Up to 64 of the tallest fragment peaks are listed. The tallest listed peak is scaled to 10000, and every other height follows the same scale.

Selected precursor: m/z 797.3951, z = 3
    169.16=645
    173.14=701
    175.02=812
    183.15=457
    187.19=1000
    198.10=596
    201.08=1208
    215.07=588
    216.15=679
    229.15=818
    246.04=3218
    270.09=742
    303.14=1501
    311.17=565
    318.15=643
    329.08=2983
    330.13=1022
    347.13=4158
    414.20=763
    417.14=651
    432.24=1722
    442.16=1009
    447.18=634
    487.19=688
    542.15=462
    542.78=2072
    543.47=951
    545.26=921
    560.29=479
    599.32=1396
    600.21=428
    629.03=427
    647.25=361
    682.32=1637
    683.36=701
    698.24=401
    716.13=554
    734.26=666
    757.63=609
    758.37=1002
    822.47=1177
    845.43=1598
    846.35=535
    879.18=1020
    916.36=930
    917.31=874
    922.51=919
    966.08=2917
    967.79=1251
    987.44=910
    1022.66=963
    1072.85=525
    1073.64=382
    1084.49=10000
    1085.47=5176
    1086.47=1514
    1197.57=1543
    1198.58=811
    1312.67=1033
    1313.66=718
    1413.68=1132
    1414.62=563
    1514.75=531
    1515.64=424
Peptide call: MNTISSLETTDLPAAYHIEQR - 0.99
Theoretical neutral mass: 2389.1584 Da | Precursor mass error: +2.1 ppm | Cleavages seen: 18 of 20 | Observed mass: 2389.163 Da | Residues whose order the peaks leave open: M1-N2, I18-E19
Fragment assignments:
m/z 175.02: y1
m/z 246.04: b2
m/z 303.14: y2
m/z 329.08: b3-H2O
m/z 347.13: b3
m/z 414.20: y3-H2O
m/z 432.24: y3 or a4
m/z 442.16: b4-H2O
m/z 542.78: y9 2+ or y14-H2O 3+
m/z 545.26: y4
m/z 599.32: y10 2+
m/z 682.32: y5
m/z 683.36: y5 iso1
m/z 758.37: y13 2+
m/z 822.47: y14 2+
m/z 845.43: y6
m/z 846.35: y6 iso1
m/z 879.18: y15 2+
m/z 916.36: y7
m/z 922.51: y16 2+
m/z 966.08: y17 2+
m/z 987.44: y8
m/z 1022.66: y18 2+
m/z 1084.49: y9
m/z 1085.47: y9 iso1
m/z 1197.57: y10
m/z 1198.58: y10 iso1
m/z 1312.67: y11
m/z 1313.66: y11 iso1
m/z 1413.68: y12
m/z 1414.62: y12 iso1
m/z 1514.75: y13
m/z 1515.64: y13 iso1

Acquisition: Proteolysis: trypsin. MS2 spectra: HCD, acquired on Orbitrap Fusion. Fragment m/z values are accurate only to about 0.5.